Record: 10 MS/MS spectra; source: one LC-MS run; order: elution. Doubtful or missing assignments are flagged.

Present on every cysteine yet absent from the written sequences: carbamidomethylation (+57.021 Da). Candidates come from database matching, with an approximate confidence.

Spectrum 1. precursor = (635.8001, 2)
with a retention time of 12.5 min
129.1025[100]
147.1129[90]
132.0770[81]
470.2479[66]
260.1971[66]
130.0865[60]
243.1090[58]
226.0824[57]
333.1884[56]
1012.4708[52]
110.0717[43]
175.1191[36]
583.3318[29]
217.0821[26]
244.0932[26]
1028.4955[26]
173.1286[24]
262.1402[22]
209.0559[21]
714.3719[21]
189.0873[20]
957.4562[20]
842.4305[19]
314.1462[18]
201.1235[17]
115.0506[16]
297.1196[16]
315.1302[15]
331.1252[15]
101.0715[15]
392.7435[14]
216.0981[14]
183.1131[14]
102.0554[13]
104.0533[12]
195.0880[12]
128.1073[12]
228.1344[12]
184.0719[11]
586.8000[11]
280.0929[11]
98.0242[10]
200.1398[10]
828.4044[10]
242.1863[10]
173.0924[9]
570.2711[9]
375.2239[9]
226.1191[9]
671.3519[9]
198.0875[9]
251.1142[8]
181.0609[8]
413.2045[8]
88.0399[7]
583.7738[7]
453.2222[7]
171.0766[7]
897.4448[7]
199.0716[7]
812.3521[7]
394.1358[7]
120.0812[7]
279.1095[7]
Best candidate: NQADQMIHGTR
Certainty: 90%
Mods: none | Monoisotopic mass: 1269.5884 Da | From protein: Chaperone protein DnaK (dnaK, A0AAW4BBY5) | Location: 536-546 | Residues the ladder does not order: N1-Q2, G9-T10
Marked peaks:
y1: 175.1191
y3: 333.1884
y4: 470.2479
y5: 583.3318
y6: 714.3719
y7: 842.4305
y8: 957.4562
y9: 1028.4955
b2: 243.1090
b3: 314.1462
y4-NH3: 453.2222
y7-NH3^2: 413.2045
y10-NH3^2: 570.2711
b2-NH3: 226.0824
b3-NH3: 297.1196
QAD internal: 315.1302
imm(D): 88.0399
imm(Q): 101.0715
imm(M): 104.0533
imm(H): 110.0717

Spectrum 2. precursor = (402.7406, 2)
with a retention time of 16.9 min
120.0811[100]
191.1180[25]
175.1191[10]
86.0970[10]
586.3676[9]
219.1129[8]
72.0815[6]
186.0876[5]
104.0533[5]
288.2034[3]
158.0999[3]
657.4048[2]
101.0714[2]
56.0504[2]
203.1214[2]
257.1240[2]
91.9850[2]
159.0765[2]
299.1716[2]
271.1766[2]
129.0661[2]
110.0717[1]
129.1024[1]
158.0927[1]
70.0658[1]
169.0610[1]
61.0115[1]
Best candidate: FAGQILR
Certainty: 65%
Next best: anything else (35%)
Marked peaks:
y1: 175.1191
y2: 288.2034
y5: 586.3676
y6: 657.4048
b2: 219.1129
y1-NH3: 158.0927
y2-NH3: 271.1766
a2: 191.1180
AG internal: 129.0661
GQ internal: 186.0876
AGQ internal: 257.1240
GQI internal: 299.1716
imm(L/I): 86.0970
imm(Q): 101.0714
imm(F): 120.0811

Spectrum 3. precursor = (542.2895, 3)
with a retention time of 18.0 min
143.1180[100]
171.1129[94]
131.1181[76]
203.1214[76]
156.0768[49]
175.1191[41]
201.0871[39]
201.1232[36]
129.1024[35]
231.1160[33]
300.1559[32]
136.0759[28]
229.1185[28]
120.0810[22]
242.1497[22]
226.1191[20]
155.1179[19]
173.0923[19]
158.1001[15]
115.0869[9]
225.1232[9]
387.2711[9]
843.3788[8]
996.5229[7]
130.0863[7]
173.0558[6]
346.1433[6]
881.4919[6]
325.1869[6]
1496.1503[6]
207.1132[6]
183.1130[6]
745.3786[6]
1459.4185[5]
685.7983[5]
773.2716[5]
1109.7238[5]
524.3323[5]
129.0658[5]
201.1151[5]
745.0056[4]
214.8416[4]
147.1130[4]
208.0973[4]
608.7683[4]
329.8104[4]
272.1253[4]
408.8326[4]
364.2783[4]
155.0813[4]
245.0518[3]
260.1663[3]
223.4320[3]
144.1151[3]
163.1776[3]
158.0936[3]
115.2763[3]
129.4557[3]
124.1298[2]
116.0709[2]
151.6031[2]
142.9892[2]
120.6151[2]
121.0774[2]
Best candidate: VAEVMVDGAQTHLVR
Certainty: 75%
Next best: anything else (25%)
Marked peaks:
y1: 175.1191
y3: 387.2711
y4: 524.3323
y8: 881.4919
y9: 996.5229
b2: 171.1129
b3: 300.1559
y1-NH3: 158.0936
a2: 143.1180
VDG internal: 272.1253
MVD internal: 346.1433

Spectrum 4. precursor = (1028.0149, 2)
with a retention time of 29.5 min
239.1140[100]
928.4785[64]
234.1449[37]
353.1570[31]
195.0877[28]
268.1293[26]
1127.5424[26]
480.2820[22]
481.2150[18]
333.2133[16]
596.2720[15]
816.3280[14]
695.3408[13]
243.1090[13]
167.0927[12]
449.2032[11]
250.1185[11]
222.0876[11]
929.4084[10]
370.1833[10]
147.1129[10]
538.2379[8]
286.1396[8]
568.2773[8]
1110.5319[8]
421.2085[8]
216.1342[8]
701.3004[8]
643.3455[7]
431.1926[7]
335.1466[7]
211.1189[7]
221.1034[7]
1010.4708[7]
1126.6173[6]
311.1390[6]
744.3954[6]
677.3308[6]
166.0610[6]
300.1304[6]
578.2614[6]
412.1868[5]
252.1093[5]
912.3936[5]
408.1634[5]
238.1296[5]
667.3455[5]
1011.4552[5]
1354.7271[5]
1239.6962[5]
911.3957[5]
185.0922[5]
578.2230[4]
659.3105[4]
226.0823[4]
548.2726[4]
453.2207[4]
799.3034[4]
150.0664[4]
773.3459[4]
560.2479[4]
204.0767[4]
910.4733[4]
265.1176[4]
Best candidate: THNQGYDLVVPSTYFVSK
Certainty: 99%
Mods: none | Monoisotopic mass: 2054.0109 Da | Residues the ladder does not order: T1-H2, P11-S12
Marked peaks:
y1: 147.1129
y2: 234.1449
y3: 333.2133
y4: 480.2820
y5: 643.3455
y6: 744.3954
y8: 928.4785
y10: 1126.6173
y11: 1239.6962
y12: 1354.7271
b2: 239.1140
b3: 353.1570
b4: 481.2150
b5: 538.2379
b6: 701.3004
b7: 816.3280
b8: 929.4084
b10: 1127.5424
y2-H2O: 216.1342
y8-H2O: 910.4733
b2-H2O: 221.1034
b3-H2O: 335.1466
b7-NH3: 799.3034
b8-H2O: 911.3957
b8-NH3: 912.3936
b9-H2O: 1010.4708
b9-NH3: 1011.4552
b10-NH3: 1110.5319
a2: 211.1189
a4: 453.2207
PS internal: 185.0922
NQ internal: 243.1090
HN internal: 252.1093
TY internal: 265.1176
PST-H2O internal: 268.1293
PST internal: 286.1396
NQG internal: 300.1304
YF internal: 311.1390
TYF internal: 412.1868
GYDL internal: 449.2032
PSTYF internal: 596.2720
PSTYFV internal: 695.3408

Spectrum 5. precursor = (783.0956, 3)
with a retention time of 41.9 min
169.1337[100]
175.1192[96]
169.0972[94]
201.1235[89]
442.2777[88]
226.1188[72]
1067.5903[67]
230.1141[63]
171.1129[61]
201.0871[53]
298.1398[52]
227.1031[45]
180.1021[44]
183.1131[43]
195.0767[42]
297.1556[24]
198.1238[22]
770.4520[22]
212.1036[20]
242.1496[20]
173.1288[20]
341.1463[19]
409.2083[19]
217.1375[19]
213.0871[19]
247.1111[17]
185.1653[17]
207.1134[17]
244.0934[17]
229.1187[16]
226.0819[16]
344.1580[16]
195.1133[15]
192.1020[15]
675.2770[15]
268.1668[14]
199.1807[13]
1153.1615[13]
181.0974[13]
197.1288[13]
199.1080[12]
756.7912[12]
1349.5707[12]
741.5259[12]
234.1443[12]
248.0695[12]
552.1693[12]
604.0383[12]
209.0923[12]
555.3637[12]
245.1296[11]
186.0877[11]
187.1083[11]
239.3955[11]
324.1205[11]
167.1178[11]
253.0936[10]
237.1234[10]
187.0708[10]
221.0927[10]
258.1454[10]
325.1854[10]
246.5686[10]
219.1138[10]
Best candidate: TQNPEISIVGLQPAEGSAIPGIR
Certainty: 90%
Mods: none | Monoisotopic mass: 2346.2543 Da | From protein: Cysteine synthase (cysM, A0ABR9Z4Y0) | Location: 191-213 | Residues the ladder does not order: T1-Q2, P4-Q12, P13-E15, G16-A18, P20-I22
Marked peaks:
y1: 175.1192
y4: 442.2777
y5: 555.3637
y8: 770.4520
y11: 1067.5903
b2: 230.1141
b3: 344.1580
b2-H2O: 212.1036
b2-NH3: 213.0871
IPG internal: 268.1668
QPA internal: 297.1556
PAE internal: 298.1398
NPE internal: 341.1463

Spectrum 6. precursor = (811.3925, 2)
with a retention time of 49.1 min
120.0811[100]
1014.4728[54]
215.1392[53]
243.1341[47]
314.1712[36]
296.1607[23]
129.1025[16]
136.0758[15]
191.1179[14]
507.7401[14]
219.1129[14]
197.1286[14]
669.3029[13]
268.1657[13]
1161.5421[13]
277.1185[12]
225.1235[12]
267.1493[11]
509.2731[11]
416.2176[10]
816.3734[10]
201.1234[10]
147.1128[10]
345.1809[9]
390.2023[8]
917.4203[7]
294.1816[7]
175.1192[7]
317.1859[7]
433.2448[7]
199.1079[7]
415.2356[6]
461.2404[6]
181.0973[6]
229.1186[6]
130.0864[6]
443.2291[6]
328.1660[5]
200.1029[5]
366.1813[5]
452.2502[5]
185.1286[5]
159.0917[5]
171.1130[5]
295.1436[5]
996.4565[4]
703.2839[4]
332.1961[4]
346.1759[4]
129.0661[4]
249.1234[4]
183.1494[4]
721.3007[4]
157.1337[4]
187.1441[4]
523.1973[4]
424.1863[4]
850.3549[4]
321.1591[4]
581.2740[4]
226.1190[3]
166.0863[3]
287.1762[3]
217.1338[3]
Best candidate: ELAFFPTFCGSAFK
Certainty: 99%
Mods: only the fixed ones | Monoisotopic mass: 1620.7647 Da | From protein: Elongation factor G (fusA, A0A191W5W9) | Location: 248-261 | Residues the ladder does not order: E1-L2, S11-A12
Marked peaks:
y1: 147.1128
y2: 294.1816
y4: 452.2502
y5: 509.2731
y6: 669.3029
y7: 816.3734
y8: 917.4203
y9: 1014.4728
y9^2: 507.7401
y10: 1161.5421
y10^2: 581.2740
b2: 243.1341
b3: 314.1712
b4: 461.2404
y1-H2O: 129.1025
y1-NH3: 130.0864
y9-H2O: 996.4565
b2-H2O: 225.1235
b3-H2O: 296.1607
b4-H2O: 443.2291
a2: 215.1392
a4: 433.2448
LA-CO internal: 157.1337
PT-CO internal: 171.1130
PT-H2O internal: 181.0973
LA internal: 185.1286
AF-CO internal: 191.1179
PT internal: 199.1079
AF internal: 219.1129
TF internal: 249.1234
FF-CO internal: 267.1493
FF internal: 295.1436
FPT-H2O internal: 328.1660
LAF internal: 332.1961
FPT internal: 346.1759
AFF internal: 366.1813
imm(F): 120.0811

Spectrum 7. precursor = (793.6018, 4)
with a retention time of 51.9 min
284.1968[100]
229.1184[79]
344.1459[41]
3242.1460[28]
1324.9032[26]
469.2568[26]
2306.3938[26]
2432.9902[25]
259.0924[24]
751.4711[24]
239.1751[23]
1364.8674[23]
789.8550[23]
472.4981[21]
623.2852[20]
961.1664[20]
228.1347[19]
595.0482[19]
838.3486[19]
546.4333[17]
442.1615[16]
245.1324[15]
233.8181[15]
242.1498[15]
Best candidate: DLDLGGHMASFQSSASFYETCFNHFFR
Certainty: 60%
Next best: anything else (40%)
Marked peaks:
y3: 469.2568
b2: 229.1184
b3: 344.1459
LGG internal: 228.1347

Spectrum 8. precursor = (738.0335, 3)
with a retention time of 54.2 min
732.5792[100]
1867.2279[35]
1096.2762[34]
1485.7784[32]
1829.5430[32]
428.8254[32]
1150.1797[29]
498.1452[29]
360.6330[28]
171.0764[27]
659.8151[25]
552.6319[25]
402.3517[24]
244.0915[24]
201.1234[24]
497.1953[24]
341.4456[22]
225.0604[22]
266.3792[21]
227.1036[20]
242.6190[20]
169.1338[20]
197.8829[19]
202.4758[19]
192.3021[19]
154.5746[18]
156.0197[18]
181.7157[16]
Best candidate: no peptide assigned

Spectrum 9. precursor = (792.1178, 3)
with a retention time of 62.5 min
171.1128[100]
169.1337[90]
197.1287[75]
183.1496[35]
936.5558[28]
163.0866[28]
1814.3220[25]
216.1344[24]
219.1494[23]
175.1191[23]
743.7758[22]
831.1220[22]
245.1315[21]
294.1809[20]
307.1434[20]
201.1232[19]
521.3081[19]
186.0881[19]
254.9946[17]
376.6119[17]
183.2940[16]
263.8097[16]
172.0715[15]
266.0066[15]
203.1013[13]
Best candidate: no reliable match

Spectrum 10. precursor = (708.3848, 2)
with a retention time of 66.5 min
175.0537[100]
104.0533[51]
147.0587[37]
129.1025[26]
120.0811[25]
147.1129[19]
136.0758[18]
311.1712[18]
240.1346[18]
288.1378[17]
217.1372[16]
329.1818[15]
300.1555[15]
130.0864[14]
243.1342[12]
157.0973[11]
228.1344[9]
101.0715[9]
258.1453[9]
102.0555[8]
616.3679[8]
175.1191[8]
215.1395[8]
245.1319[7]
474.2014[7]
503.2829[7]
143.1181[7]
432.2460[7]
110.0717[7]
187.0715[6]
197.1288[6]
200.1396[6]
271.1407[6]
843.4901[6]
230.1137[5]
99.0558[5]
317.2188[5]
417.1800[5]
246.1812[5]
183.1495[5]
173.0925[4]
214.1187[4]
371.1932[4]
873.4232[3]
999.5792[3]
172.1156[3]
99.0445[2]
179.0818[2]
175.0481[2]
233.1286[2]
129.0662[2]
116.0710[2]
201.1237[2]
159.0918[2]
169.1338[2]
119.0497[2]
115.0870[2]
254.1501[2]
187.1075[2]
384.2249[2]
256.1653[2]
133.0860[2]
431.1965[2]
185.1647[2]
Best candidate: no peptide assigned

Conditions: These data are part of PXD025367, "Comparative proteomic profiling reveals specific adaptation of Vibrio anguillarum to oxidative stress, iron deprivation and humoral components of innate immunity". Source species: Vibrio anguillarum. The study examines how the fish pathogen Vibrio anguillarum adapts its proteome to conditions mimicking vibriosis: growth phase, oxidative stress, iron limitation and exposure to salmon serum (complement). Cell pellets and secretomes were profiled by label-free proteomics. Peptides were produced with trypsin as the protease. MS instrument: Q Exactive | fragmentation: HCD.